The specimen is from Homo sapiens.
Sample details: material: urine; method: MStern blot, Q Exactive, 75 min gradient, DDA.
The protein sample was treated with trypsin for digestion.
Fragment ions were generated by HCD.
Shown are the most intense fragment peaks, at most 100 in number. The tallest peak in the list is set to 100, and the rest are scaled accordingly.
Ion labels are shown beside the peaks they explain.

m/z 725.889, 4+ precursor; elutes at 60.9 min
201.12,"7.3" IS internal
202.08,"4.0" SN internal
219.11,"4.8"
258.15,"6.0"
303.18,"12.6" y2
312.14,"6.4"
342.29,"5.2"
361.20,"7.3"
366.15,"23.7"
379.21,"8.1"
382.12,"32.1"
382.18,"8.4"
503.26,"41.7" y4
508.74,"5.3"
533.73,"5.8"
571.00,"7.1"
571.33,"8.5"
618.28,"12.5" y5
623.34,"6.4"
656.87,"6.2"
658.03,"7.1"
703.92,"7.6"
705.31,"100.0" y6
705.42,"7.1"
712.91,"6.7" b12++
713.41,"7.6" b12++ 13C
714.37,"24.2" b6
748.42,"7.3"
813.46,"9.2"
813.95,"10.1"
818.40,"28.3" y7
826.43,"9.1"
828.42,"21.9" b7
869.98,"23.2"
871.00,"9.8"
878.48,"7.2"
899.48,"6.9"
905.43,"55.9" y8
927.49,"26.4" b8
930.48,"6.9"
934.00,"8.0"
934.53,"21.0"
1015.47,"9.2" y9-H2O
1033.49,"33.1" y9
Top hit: LRSEIDNVKKQISNLQQSISDAEQR as its M+1 isotope - high
PTMs: none
Matched intensity: 58%
Bond coverage: 11 of 24
Protein: Keratin, type II cytoskeletal 1 (KRT1, P04264)
Residues: 408-432
Measured neutral mass: 2899.527 Da (M+1 peak)
Order not shown by the fragments: L1-D6, K9-I12, S13-Q16, A22-E23, Q24-R25